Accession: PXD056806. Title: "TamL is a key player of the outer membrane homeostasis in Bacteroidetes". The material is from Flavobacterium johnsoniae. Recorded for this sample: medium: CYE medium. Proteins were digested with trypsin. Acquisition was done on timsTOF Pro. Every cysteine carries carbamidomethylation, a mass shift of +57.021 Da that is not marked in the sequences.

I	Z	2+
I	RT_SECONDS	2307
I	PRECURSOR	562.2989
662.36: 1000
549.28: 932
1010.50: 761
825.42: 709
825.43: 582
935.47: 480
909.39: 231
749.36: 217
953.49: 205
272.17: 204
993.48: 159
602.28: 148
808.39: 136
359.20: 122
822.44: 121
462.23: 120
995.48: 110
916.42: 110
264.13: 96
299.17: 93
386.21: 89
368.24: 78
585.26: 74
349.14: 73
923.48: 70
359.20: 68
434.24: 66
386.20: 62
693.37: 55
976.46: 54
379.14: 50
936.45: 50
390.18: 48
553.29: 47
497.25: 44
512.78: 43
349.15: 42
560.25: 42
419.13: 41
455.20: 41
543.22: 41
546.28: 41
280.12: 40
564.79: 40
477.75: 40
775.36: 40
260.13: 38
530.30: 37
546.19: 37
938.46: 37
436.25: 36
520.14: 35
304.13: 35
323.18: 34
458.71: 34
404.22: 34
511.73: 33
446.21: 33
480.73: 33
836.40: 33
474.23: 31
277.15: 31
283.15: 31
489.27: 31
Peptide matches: {"IGQYLYNPR": 0.98}
PTMs: none
Chemical formula: C52H78N14O14
Calculated mass: 1122.5822 Da
Precursor mass error: +0.9 ppm
Intensity explained: 55%
Bonds covered: 7 of 8
Precursor neutral mass: 1122.583 Da
What each peak is: 662.36: y5 | 549.28: y4 | 1010.50: y8 | 825.42: y6 | 953.49: y7 | 272.17: y2 | 993.48: y8-17 | 808.39: y6-17 | 462.23: b4 | 299.17: b3 | 386.21: y3 | 434.24: a4 | 936.45: y7-17 | 553.29: parent-18(2+) | 497.25: y8-17(2+) | 277.15: int(YL)